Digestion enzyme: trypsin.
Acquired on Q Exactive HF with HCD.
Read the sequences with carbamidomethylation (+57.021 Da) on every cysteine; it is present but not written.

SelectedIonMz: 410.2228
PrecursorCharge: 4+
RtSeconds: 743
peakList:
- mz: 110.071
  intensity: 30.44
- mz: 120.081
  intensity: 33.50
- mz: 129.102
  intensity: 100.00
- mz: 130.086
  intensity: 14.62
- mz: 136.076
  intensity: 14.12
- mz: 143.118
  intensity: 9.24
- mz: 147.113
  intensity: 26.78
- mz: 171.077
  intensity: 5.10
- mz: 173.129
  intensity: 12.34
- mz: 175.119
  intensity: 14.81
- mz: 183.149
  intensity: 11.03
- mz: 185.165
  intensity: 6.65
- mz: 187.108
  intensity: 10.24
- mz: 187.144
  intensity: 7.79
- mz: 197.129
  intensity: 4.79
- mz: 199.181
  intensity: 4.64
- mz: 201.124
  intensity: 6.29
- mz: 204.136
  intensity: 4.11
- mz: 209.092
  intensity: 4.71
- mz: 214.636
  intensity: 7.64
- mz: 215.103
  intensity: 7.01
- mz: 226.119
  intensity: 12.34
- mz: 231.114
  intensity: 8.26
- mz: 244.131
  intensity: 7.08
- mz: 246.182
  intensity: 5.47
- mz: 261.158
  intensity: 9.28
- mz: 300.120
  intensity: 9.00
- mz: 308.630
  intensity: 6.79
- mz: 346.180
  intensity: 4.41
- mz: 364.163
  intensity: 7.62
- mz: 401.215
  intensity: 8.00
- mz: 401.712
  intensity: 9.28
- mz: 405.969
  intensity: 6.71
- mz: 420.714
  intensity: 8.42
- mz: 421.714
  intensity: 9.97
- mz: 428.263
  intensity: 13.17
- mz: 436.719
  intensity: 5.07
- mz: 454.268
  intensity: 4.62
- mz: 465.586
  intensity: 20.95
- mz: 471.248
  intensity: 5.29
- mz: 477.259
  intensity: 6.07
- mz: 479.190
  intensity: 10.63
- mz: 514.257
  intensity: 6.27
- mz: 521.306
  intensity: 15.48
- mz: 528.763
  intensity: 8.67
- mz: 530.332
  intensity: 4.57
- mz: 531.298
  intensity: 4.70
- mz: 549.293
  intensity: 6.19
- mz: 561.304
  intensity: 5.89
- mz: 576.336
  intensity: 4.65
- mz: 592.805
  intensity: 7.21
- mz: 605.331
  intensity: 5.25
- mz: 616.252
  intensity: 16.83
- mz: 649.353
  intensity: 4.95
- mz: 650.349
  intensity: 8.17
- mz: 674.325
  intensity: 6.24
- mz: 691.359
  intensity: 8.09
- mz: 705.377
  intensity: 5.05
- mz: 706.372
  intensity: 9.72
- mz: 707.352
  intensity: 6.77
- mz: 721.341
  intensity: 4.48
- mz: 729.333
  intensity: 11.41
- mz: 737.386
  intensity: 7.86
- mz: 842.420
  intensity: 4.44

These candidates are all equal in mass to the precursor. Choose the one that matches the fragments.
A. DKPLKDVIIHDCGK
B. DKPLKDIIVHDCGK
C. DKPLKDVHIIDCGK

DKPLKDVIIHDCGK, option A.

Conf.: near certain
Fragment matches: y1 (147.113); y2 (204.136); y3 (364.163); y4 (479.190); y5 (616.252); y5++ (308.630); y6 (729.333); y7 (842.420); y7++ (421.714); y8++ (471.248); y9++ (528.763); y10++ (592.805); y11++ (649.353); y12+++ (465.586); b2 (244.131); b4 (454.268); y1-H2O (129.102); y1-NH3 (130.086); y2-NH3 (187.108); y5-NH3++ (300.120); b2-H2O (226.119); b13-H2O++ (737.386); p-NH3++++ (405.969); imm(H) (110.071)